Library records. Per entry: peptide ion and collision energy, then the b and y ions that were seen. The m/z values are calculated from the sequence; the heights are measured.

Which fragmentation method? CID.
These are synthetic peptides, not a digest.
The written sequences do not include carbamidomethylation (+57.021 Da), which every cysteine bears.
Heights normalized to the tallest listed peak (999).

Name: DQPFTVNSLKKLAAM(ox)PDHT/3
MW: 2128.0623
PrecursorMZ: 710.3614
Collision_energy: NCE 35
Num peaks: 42
235.106 1 y4(2+)
244.093 51 b2
257.124 8 y2
341.146 4 b3
344.142 1 y6(2+)
372.151 1 y3
436.203 2 y8(2+)
469.204 17 y4
488.214 4 b4
500.250 10 y9(2+)
564.298 15 y10(2+)
589.262 4 b5
616.240 11 y5
620.840 7 y11(2+)
629.843 795 b11(2+)
664.356 8 y12(2+)
686.385 17 b12(2+)
687.277 50 y6
688.330 23 b6
721.377 15 y13(2+)
721.904 15 b13(2+)
757.422 9 b14(2+)
758.314 37 y7
770.911 38 y14(2+)
802.373 2 b7
821.435 54 y15(2+)
830.940 18 b15(2+)
871.398 16 y8
879.466 2 b16(2+)
889.405 3 b8
894.969 47 y16(2+)
936.980 10 b17(2+)
943.496 999 y17(2+)
999.493 3 y9
1002.489 3 b9
1005.509 10 b18(2+)
1007.525 1 y18(2+)
1127.588 3 y10
1130.584 2 b10
1240.672 1 y11
1258.679 2 b11
1442.800 1 b13

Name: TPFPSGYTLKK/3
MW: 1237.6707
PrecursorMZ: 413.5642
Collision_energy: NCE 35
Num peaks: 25
147.113 29 y1
194.650 7 y3(2+)
199.108 190 b2
245.173 147 y4(2+)
275.208 18 y2
326.705 21 y5(2+)
346.176 105 b3
355.216 19 y6(2+)
388.292 89 y3
398.732 190 y7(2+)
443.229 5 b4
447.258 580 y8(2+)
489.340 175 y4
520.792 999 y9(2+)
530.261 15 b5
546.790 7 b10(2+)
569.319 525 y10(2+)
587.282 111 b6
652.403 14 y5
709.424 25 y6
750.346 34 b7
796.456 28 y7
851.393 7 b8
893.509 91 y8
964.477 9 b9

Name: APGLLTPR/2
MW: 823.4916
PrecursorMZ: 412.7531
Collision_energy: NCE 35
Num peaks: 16
169.097 88 b2
175.119 6 y1
226.119 43 b3
272.172 75 y2
300.197 3 y5(2+)
328.708 29 y6(2+)
339.203 275 b4
373.219 284 y3
377.235 999 y7(2+)
452.287 170 b5
486.303 583 y4
553.334 26 b6
599.388 53 y5
650.387 3 b7
656.409 394 y6
753.462 10 y7

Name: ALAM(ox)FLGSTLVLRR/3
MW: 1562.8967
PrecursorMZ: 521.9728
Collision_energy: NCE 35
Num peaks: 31
166.114 1 y2(2+)
175.119 10 y1
185.128 35 b2
256.166 11 b3
272.190 3 y4(2+)
328.732 2 y5(2+)
331.220 2 y2
379.256 4 y6(2+)
403.201 12 b4
422.772 5 y7(2+)
444.304 5 y3
451.283 53 y8(2+)
507.825 39 y9(2+)
543.373 2 y4
550.269 6 b5
581.359 98 y10(2+)
654.876 105 y11(2+)
656.457 15 y5
663.353 9 b6
690.395 999 y12(2+)
695.400 4 b13(2+)
720.375 2 b7
746.937 12 y13(2+)
757.504 1 y6
807.407 1 b8
844.536 1 y7
901.558 1 y8
908.455 1 b9
1120.607 1 b11
1161.710 1 y10
1233.691 1 b12

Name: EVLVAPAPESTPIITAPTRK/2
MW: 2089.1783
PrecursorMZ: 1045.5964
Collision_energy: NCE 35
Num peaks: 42
303.214 2 y2
342.202 42 b3
404.262 3 y3
441.271 48 b4
501.314 108 y4
512.308 65 b5
549.338 3 y10(2+)
572.352 61 y5
592.854 4 y11(2+)
609.361 15 b6
673.399 106 y6
680.398 29 b7
705.901 223 y13(2+)
741.420 27 y14(2+)
777.451 6 b8
786.483 71 y7
789.946 639 y15(2+)
825.465 458 y16(2+)
874.999 166 y17(2+)
899.567 21 y8
906.493 34 b9
931.541 153 y18(2+)
972.544 11 b19(2+)
993.525 6 b10
996.620 226 y9
1094.573 24 b11
1097.668 47 y10
1184.700 122 y11
1191.626 2 b12
1304.710 18 b13
1313.742 18 y12
1410.795 432 y13
1417.794 25 b14
1481.832 63 y14
1518.841 17 b15
1578.885 999 y15
1589.879 27 b16
1649.922 204 y16
1686.931 1 b17
1748.990 17 y17
1862.075 2 y18
1944.080 3 b19

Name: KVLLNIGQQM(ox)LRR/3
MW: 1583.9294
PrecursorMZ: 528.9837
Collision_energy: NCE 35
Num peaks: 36
166.114 1 y2(2+)
171.131 1 b3(2+)
175.119 9 y1
222.656 2 y3(2+)
228.171 16 b2
296.173 1 y4(2+)
331.220 1 y2
341.237 11 b6(2+)
341.255 11 b3
360.203 1 y5(2+)
369.747 2 b7(2+)
424.232 5 y6(2+)
433.777 2 b8(2+)
444.304 2 y3
452.743 35 y7(2+)
454.339 14 b4
509.285 47 y8(2+)
566.306 65 y9(2+)
568.382 3 b5
571.324 3 b10(2+)
591.340 68 y4
622.848 189 y10(2+)
627.866 1 b11(2+)
679.390 999 y11(2+)
681.466 20 b6
705.916 10 b12(2+)
719.398 2 y5
728.924 858 y12(2+)
738.487 2 b7
847.457 1 y6
866.546 2 b8
904.478 1 y7
994.604 1 b9
1131.605 1 y9
1141.640 1 b10
1244.689 1 y10

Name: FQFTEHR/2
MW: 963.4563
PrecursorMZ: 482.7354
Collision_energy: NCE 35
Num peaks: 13
175.119 21 y1
276.134 346 b2
312.178 111 y2
345.172 27 y5(2+)
409.201 54 y6(2+)
423.203 58 b3
441.220 51 y3
524.250 14 b4
542.268 205 y4
653.293 19 b5
689.337 999 y5
790.352 36 b6
817.395 14 y6

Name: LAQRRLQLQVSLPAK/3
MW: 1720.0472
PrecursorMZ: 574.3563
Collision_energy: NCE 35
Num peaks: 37
185.128 3 b2
218.150 16 y2
235.148 3 b4(2+)
258.163 2 y5(2+)
307.697 1 y6(2+)
313.187 11 b3
313.198 11 b5(2+)
315.203 122 y3
428.269 15 y8(2+)
428.287 15 y4
433.770 6 b7(2+)
469.288 11 b4
490.312 18 b8(2+)
492.298 21 y9(2+)
515.319 18 y5
554.341 36 b9(2+)
603.875 23 b10(2+)
614.387 22 y6
625.389 17 b5
626.890 14 y11(2+)
647.391 140 b11(2+)
703.933 538 b12(2+)
704.941 741 y12(2+)
742.446 15 y7
752.460 56 b13(2+)
768.970 8 y13(2+)
787.978 999 b14(2+)
804.489 6 y14(2+)
855.530 12 y8
866.532 2 b7
979.616 1 b8
983.588 4 y9
1096.672 2 y10
1107.675 1 b9
1206.743 1 b10
1293.775 1 b11
1406.859 1 b12

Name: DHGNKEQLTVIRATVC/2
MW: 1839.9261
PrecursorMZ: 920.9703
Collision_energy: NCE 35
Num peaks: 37
278.117 4 y2
310.115 6 b3
379.165 7 y3
424.158 22 b4
450.202 8 y4
460.255 16 y8(2+)
512.246 11 b9(2+)
552.253 29 b5
580.826 11 y10(2+)
606.303 93 y5
618.323 18 b11(2+)
645.348 19 y11(2+)
681.295 25 b6
696.373 32 b12(2+)
709.395 24 y12(2+)
719.387 97 y6
731.892 28 b13(2+)
766.417 94 y13(2+)
782.416 76 b14(2+)
794.927 295 y14(2+)
809.354 167 b7
818.455 195 y7
831.950 638 b15(2+)
863.457 999 y15(2+)
1023.485 63 b9
1032.587 75 y9
1122.554 47 b10
1160.646 106 y10
1235.638 72 b11
1289.688 151 y11
1391.739 19 b12
1417.783 45 y12
1462.776 3 b13
1531.826 20 y13
1563.824 1 b14
1588.848 38 y14
1662.892 25 b15

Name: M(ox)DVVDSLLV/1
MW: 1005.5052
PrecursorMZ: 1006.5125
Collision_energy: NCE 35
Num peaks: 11
344.254 7 y3
362.138 57 b3
431.286 5 y4
461.206 42 b4
546.313 14 y5
576.233 96 b5
645.382 45 y6
663.265 60 b6
744.450 12 y7
776.349 423 b7
889.434 999 b8

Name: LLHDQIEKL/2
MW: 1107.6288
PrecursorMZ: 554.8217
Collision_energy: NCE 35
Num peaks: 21
227.175 18 b2
240.134 65 b4(2+)
260.197 129 y2
304.164 1 b5(2+)
364.234 76 b3
373.208 2 y6(2+)
389.239 41 y3
425.227 8 b7(2+)
441.738 999 y7(2+)
479.261 58 b4
489.274 164 b8(2+)
498.280 256 y8(2+)
502.324 24 y4
607.320 42 b5
630.382 54 y5
720.404 126 b6
745.409 145 y6
849.446 364 b7
882.468 154 y7
977.541 38 b8
995.552 9 y8

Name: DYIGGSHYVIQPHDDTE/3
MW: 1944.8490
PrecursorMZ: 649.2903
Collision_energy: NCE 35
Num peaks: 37
249.108 57 y2
279.098 246 b2
357.140 28 y6(2+)
364.135 20 y3
365.661 6 b7(2+)
392.182 122 b3
421.170 41 y7(2+)
447.193 14 b8(2+)
449.203 35 b4
477.712 91 y8(2+)
479.162 16 y4
496.727 75 b9(2+)
506.225 13 b5
527.246 38 y9(2+)
553.269 93 b10(2+)
593.257 49 b6
608.778 60 y10(2+)
616.221 21 y5
617.299 175 b11(2+)
677.307 23 y11(2+)
713.274 245 y6
720.823 35 y12(2+)
730.315 17 b7
734.354 20 b13(2+)
749.334 151 y13(2+)
777.845 999 y14(2+)
834.387 874 y15(2+)
841.332 156 y7
849.381 234 b15(2+)
893.379 32 b8
899.905 543 b16(2+)
954.416 136 y8
992.447 113 b9
1053.485 15 y9
1105.531 33 b10
1216.548 3 y10
1233.590 10 b11